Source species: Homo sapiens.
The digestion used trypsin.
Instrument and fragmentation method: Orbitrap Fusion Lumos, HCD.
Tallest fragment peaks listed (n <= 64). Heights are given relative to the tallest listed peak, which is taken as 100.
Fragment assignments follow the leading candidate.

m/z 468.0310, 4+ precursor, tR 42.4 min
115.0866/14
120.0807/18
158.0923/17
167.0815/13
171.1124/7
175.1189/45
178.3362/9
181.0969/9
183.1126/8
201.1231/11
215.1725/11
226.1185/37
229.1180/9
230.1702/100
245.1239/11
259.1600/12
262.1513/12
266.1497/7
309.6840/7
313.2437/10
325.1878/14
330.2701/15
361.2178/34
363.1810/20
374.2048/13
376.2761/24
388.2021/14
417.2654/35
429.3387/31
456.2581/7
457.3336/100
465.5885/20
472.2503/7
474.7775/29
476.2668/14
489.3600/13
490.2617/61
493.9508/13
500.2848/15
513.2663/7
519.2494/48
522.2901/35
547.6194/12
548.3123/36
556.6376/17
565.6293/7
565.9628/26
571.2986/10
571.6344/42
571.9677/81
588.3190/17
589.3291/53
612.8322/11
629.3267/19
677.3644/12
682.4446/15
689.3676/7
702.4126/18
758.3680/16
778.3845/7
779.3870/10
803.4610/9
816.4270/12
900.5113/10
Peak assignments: y1 = 175.1189 | y2 = 262.1513 | y3 = 361.2178 | y4 = 490.2617 | y5 = 589.3291 | y6 = 702.4126 | y7 = 803.4610 | y8 = 900.5113 | b2 = 457.3336 | b4 = 682.4446 | y1-NH3 = 158.0923 | y2-NH3 = 245.1239 | y4-H2O = 472.2503 | a1 = 330.2701 | a2 = 429.3387 | VPQ internal = 325.1878 | PQVST internal = 513.2663 | intact tag = 230.1702
Sequence: K[+229.1629]VPQVSTPTLVEVSR
Estimated confidence: 90%
Lower-ranked matches: [+229.1629]-KVPQVSTPTLVEVSR (confidence 10%)
PTMs: a TMT 6/10/11-plex tag on K1; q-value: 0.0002; Observed mass: 1868.095 Da